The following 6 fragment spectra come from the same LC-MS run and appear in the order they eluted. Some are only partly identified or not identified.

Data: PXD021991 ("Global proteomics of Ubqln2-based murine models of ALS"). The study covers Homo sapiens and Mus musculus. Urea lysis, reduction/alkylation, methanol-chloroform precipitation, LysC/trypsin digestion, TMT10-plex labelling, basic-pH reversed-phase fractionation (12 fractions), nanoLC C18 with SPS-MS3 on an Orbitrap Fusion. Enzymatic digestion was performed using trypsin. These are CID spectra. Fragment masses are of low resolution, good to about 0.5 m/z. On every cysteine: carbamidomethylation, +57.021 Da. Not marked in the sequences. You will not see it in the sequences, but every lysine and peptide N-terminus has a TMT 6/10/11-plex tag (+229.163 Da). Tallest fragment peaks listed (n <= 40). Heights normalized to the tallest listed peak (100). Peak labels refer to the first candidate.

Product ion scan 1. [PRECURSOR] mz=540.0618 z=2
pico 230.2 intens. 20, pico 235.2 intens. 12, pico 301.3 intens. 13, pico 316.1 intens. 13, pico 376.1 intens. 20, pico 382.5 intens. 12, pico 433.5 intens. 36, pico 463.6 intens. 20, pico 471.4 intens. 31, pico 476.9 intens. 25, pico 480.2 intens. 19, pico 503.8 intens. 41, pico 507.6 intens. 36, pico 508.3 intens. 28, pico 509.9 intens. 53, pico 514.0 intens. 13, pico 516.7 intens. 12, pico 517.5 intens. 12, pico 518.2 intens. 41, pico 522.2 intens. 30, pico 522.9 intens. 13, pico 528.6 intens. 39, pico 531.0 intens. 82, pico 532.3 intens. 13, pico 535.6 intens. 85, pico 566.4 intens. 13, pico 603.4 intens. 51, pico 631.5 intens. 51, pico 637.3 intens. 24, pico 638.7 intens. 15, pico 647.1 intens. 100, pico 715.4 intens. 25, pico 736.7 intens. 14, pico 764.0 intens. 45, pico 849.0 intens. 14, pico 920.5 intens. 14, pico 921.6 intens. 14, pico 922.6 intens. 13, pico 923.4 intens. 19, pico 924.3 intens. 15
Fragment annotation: no assignments
Sequence: no reliable match

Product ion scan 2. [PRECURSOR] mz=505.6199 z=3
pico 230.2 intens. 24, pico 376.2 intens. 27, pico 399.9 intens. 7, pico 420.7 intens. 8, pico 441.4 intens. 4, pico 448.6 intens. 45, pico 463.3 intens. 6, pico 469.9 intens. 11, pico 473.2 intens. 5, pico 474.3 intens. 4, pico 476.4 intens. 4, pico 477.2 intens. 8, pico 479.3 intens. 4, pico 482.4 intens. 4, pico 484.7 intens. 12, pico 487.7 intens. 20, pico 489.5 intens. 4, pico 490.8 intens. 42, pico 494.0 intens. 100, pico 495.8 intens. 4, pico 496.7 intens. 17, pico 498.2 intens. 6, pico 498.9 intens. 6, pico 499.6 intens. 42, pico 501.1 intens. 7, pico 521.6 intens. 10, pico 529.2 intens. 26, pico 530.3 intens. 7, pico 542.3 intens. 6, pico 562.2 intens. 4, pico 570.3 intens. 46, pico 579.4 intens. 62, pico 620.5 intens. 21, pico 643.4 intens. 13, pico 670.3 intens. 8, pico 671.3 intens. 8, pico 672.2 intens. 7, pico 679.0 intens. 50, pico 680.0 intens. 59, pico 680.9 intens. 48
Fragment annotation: no assignments
Sequence: not identified

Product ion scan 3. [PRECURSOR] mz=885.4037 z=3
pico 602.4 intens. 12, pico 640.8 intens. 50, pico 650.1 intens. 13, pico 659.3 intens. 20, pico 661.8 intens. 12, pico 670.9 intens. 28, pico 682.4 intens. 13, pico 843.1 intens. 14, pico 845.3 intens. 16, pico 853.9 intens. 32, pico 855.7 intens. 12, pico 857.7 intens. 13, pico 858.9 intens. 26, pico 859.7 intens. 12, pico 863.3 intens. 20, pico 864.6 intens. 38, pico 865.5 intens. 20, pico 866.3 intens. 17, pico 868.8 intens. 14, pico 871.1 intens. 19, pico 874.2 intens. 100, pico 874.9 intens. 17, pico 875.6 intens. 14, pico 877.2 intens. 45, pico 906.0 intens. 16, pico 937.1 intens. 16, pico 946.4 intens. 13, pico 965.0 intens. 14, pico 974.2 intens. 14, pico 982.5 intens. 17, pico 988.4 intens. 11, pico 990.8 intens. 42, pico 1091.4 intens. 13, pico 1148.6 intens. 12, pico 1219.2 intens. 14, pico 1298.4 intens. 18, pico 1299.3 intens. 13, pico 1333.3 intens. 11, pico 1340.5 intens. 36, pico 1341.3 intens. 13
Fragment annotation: no assignments
Sequence: no confident match

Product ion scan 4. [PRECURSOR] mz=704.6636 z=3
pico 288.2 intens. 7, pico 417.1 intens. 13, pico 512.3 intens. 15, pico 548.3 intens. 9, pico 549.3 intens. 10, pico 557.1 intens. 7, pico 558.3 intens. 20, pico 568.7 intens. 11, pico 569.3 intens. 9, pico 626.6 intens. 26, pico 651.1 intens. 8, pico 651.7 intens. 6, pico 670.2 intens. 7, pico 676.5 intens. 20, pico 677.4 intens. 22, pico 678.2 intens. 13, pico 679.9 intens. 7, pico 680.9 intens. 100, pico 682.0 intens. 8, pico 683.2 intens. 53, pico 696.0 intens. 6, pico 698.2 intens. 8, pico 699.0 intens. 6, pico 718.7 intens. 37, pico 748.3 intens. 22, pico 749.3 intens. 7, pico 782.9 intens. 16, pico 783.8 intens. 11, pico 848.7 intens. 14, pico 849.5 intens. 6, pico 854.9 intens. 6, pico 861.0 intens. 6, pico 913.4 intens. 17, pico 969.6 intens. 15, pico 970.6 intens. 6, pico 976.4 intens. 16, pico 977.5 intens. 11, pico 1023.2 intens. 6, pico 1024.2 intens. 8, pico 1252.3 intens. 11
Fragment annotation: y2 288.2, y3 417.1, y4 548.3, y5 677.4, y6 748.3, y8 976.4, b7 1023.2, b7++ 512.3, b8++ 568.7, b9++ 626.6, b10++ 683.2, b11++ 718.7, b12++ 782.9, b13++ 848.7, b15++ 969.6, y6 M+1 749.3, y8 M+1 977.5
Sequence: DTEGM[+15.9949]DEIDLAEMELR (strong, 90%)
Calculated monoisotopic mass: 2110.9601 Da; Precursor mass error: +4.2 ppm; Cleavages seen: 9 of 15; Source protein: Plasma membrane calcium-transporting ATPase 4 (Atp2b4, Q6Q477); Stretches of unproven order: D1-E7

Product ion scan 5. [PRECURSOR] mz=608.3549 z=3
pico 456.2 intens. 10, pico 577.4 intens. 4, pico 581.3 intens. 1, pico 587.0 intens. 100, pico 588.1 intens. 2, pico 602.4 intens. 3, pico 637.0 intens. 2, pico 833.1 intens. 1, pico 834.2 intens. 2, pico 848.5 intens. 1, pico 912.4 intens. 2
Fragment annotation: no assignments
Sequence: unassigned

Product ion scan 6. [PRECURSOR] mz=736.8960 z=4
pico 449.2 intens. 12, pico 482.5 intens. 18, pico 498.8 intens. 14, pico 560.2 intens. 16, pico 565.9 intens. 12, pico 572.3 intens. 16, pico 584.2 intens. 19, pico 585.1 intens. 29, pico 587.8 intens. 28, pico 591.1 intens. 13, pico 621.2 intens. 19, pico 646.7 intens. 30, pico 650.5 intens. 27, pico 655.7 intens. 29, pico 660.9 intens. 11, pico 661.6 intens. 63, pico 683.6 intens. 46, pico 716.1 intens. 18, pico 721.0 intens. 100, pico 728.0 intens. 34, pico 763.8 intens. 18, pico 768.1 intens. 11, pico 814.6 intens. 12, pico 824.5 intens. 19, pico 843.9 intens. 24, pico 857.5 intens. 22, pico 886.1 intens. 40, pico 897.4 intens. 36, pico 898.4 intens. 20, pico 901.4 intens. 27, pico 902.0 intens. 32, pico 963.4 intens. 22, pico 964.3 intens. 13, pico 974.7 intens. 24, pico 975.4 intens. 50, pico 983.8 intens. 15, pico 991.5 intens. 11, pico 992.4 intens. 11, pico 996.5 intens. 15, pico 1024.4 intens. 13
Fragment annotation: no assignments
Sequence: none found